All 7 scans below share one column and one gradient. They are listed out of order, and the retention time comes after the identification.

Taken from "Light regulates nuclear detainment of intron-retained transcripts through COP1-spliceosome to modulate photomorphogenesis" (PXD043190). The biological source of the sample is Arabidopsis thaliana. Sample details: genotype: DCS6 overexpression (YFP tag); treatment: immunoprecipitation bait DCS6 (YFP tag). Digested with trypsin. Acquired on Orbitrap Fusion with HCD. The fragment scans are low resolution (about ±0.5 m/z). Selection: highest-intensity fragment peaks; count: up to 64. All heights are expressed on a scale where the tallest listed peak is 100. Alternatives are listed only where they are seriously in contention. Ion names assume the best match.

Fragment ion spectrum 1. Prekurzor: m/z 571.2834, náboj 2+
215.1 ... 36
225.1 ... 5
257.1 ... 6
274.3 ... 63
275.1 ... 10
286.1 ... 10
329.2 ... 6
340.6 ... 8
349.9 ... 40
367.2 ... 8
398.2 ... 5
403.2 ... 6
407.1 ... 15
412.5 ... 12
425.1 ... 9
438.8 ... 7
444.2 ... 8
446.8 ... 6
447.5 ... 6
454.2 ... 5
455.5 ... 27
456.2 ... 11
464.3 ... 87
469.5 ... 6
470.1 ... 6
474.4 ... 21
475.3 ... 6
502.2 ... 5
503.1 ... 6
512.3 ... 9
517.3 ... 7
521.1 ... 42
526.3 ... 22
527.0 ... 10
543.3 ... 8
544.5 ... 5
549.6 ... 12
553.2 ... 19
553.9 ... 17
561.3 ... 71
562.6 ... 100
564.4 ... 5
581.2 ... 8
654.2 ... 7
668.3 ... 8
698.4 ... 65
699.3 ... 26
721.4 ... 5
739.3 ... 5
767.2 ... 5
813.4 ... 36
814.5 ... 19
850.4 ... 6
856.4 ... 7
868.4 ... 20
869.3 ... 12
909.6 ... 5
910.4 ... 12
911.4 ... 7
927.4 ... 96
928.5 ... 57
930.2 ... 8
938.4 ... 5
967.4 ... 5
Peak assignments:
562.6: precursor-H2O^2+
927.4: y8
464.3: y8^2+
561.3: y5
698.4: y6
274.3: y2
928.5: y8 iso1
521.1: y9^2+
349.9: y6^2+
813.4: y7
215.1: b2
455.5: y8-H2O^2+
699.3: y6 iso1
474.4: y4
868.4: b8
814.5: y7 iso1
407.1: y7^2+
869.3: b8 iso1
910.4: y8-NH3
581.2: b5
543.3: y5-H2O
444.2: b4
668.3: b6
911.4: y8-NH3 iso1
850.4: b8-H2O
257.1: y2-NH3
329.2: b3
403.2: y3
475.3: y4 iso1
721.4: b7-H2O
739.3: b7
967.4: b9
Match: TLNDHSAEVR, probability 99%
Recorded at 21.8 min

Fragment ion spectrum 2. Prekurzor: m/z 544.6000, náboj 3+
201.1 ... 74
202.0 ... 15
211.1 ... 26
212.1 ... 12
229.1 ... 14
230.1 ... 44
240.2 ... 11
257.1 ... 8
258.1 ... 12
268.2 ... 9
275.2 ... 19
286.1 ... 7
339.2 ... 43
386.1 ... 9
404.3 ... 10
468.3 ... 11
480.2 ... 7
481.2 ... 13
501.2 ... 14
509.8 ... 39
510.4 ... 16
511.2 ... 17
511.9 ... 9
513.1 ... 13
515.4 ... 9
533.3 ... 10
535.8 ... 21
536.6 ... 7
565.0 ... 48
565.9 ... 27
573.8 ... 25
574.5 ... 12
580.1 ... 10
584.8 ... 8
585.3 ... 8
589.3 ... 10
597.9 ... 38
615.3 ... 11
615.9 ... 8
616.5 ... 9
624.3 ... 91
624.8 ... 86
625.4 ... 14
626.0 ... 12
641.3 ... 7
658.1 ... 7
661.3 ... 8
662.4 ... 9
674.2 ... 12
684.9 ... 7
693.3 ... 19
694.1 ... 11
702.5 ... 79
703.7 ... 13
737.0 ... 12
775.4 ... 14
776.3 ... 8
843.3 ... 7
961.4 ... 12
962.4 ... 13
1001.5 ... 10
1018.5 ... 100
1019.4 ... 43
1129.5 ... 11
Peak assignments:
1018.5: y9
624.3: y11^2+
702.5: y13^2+
201.1: a2
565.0: y10-H2O^2+
1019.4: y9 iso1
509.8: y9^2+
211.1: b2-H2O
573.8: y10^2+
275.2: y2
775.4: y6
229.1: b2
481.2: y8^2+
258.1: a3 or y2-NH3
961.4: y8
674.2: y12^2+
468.3: b5-H2O
533.3: y4
404.3: y3
268.2: b3-H2O
257.1: y2-H2O
661.3: y5
776.3: y6 iso1
286.1: b3
Match: EVGVTQGGENQEEKK, probability 99%
Recorded at 20.7 min

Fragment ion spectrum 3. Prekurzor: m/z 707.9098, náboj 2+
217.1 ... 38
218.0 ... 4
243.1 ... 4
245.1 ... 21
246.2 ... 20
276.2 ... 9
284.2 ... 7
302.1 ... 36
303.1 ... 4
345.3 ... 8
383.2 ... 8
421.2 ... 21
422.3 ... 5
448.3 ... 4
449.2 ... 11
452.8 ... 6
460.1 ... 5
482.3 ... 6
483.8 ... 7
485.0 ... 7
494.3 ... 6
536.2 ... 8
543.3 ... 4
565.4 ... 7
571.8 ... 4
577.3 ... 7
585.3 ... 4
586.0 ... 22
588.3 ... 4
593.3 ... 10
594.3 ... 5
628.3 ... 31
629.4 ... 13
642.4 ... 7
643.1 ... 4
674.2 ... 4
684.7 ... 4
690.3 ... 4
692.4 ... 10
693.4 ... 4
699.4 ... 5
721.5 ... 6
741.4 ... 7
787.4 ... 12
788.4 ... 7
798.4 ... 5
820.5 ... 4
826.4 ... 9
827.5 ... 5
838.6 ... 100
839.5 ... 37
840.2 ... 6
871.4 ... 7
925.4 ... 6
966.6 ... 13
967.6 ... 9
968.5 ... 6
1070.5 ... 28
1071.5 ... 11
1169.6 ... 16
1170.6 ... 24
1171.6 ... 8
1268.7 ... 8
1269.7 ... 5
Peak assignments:
838.6: y8
217.1: a2
839.5: y8 iso1
302.1: b3
628.3: y6
1070.5: b10
1170.6: y11
586.0: y11^2+
421.2: a4
245.1: b2
246.2: y2
1169.6: b11
966.6: y9
629.4: y6 iso1
787.4: b7
1071.5: b10 iso1
449.2: b4
967.6: y9 iso1
1268.7: b12
1171.6: y11 iso1
345.3: y3
577.3: b5
284.2: b3-H2O
741.4: y7
788.4: b7 iso1
642.4: y12^2+
483.8: y9^2+
1269.7: b12 iso1
460.1: y4
820.5: y8-H2O
674.2: b6
Match: MLGFKPLPADVVK, probability 99%
Recorded at 57.3 min

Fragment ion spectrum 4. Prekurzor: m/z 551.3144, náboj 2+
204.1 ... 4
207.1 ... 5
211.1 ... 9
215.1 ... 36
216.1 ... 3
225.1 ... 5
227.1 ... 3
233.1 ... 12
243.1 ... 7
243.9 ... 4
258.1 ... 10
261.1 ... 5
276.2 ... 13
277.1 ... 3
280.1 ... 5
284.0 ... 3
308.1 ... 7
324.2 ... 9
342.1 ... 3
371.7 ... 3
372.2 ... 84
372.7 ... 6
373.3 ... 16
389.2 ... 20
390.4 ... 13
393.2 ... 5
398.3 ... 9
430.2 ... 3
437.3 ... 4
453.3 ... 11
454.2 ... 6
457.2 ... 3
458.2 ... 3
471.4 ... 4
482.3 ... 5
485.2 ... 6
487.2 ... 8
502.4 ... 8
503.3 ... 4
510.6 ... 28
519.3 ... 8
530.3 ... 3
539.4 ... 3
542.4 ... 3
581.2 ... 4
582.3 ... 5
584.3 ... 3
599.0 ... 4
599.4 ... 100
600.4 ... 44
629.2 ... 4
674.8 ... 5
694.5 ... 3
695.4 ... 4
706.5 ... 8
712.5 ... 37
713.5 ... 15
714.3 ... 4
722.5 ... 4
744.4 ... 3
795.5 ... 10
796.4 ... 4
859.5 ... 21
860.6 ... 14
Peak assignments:
599.4: y5
372.2: b3-H2O
600.4: y5 iso1
712.5: y6
215.1: a2
859.5: y7
389.2: y3
713.5: b6
860.6: y7 iso1
276.2: y2
258.1: y2-H2O
502.4: y4
243.1: b2
225.1: b2-H2O
714.3: b6 iso1
694.5: y6-H2O
Match: ELM[+15.9949]LPLLEK, probability 99%
Recorded at 66.1 min

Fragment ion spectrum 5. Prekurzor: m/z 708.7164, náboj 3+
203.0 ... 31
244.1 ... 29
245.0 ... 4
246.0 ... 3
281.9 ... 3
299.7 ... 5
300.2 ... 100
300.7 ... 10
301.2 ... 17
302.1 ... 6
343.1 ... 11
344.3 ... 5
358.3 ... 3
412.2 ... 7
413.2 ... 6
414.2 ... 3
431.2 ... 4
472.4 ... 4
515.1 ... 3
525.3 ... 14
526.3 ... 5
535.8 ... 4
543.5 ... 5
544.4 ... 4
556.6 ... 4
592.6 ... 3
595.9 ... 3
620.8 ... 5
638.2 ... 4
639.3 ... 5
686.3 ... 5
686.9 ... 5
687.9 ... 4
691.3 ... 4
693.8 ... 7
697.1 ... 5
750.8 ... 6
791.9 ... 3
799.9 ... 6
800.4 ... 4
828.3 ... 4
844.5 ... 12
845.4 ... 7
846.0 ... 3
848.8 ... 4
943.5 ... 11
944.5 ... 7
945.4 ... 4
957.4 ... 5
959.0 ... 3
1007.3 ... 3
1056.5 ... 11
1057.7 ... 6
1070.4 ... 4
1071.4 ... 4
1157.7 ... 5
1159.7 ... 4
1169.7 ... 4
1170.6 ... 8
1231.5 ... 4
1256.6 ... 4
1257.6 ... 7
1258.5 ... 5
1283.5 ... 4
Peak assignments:
300.2: y3
203.0: y2
244.1: b2
525.3: b5-H2O
1056.5: b9
343.1: b3
412.2: b4-H2O
1057.7: b9 iso1
799.9: b15^2+
639.3: b6-NH3
Match: DQVSIIPFRGDAAEVLLPPS, probability 99%
Recorded at 79.9 min

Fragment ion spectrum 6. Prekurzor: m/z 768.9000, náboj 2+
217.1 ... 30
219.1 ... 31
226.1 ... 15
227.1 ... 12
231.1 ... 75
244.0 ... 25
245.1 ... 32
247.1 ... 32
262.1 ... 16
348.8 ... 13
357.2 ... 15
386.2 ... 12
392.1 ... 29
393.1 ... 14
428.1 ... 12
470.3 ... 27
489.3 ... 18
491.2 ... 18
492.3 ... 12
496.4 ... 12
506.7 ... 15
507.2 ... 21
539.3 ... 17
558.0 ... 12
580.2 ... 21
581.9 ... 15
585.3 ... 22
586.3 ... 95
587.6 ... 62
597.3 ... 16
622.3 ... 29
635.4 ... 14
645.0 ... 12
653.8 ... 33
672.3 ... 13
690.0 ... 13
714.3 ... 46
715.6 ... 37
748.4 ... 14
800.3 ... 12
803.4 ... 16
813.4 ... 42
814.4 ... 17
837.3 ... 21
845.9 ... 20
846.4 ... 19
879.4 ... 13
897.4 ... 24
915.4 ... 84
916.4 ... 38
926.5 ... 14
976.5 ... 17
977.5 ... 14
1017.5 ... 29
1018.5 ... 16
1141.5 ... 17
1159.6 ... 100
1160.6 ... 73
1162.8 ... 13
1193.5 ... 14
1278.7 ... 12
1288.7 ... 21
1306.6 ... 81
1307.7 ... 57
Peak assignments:
1159.6: b11
915.4: b9
1306.6: b12
231.1: y2
1160.6: b11 iso1
1307.7: b12 iso1
916.4: b9 iso1
653.8: b12^2+
622.3: y5
470.3: b4
244.0: b2
897.4: b9-H2O
585.3: b5
507.2: y4-H2O
1288.7: b12-H2O
1141.5: b11-H2O
357.2: b3
226.1: b2-H2O
506.7: b10^2+
Match: DKLLDGSGEPFFVL, probability 99%
Recorded at 82.0 min

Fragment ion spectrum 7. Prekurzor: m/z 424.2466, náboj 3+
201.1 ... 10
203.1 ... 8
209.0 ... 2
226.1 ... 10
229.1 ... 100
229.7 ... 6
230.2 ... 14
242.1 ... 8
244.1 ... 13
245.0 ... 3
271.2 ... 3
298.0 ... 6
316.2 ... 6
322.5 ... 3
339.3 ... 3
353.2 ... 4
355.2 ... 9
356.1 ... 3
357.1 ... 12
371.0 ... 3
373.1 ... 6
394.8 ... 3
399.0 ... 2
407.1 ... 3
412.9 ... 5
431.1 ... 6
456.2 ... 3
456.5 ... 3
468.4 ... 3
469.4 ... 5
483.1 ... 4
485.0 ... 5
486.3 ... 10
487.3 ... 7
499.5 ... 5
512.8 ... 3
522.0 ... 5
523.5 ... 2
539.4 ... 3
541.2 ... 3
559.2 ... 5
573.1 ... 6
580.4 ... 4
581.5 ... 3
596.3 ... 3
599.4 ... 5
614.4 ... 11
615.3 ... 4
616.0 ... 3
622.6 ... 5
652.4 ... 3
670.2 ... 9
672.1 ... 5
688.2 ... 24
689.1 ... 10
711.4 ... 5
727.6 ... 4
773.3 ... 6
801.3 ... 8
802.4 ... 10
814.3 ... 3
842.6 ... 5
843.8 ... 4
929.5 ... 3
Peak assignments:
229.1: y2 or b2
201.1: a2
355.2: y6-H2O^2+
801.3: b7
316.2: b3
599.4: y5
727.6: y6
339.3: y3-H2O
Match: IDSLDKELKPL, probability 99%
Recorded at 50.1 min